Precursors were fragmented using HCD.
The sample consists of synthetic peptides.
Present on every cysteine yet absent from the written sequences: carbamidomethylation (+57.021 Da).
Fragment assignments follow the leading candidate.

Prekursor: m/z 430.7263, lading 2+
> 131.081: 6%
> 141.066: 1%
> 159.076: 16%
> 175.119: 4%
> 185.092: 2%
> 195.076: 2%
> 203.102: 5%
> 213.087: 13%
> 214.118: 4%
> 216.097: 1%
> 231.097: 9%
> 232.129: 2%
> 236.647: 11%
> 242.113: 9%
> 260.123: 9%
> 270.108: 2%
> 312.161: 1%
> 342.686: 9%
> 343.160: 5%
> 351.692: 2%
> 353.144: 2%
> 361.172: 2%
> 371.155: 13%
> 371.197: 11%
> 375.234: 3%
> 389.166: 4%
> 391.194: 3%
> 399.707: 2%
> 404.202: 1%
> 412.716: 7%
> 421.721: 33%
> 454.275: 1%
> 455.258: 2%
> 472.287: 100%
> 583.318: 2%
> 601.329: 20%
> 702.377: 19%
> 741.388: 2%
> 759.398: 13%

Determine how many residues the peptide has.
It has 8 residues.

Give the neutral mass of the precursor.
859.438 Da [(m/z − 1.00728) × 2].

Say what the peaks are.
175.119 y1+ +R, 375.234 y3+ +SL, 472.287 y4+ +P, 236.647 y4++, 601.329 y5+ +E, 702.377 y6+ +T, 351.692 y6++, 759.398 y7+ +G, 159.076 b2+ +TG, 260.123 b3+ +T, 389.166 b4+ +E, 454.275 y4-H2O+, 455.258 y4-NH3+, 583.318 y5-H2O+, 342.686 y6-H2O++, 741.388 y7-H2O+, 371.197 y7-H2O++, 141.066 b2-H2O+, 242.113 b3-H2O+, 371.155 b4-H2O+, 131.081 a2+, 232.129 a3+, 361.172 a4+, 421.721 prec-H2O++, 185.092 internal PS, 203.102 internal TE-CO, 213.087 internal TE-H2O, 231.097 internal TE

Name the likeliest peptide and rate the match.
TGTEPSLR
Assignment confidence: firm

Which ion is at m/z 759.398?
At m/z 759.398: y7+, corresponding to the last 7 residues (GTEPSLR), charge 1+.

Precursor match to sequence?
The mass error is -2.2 ppm, as the calculated m/z is 430.7272.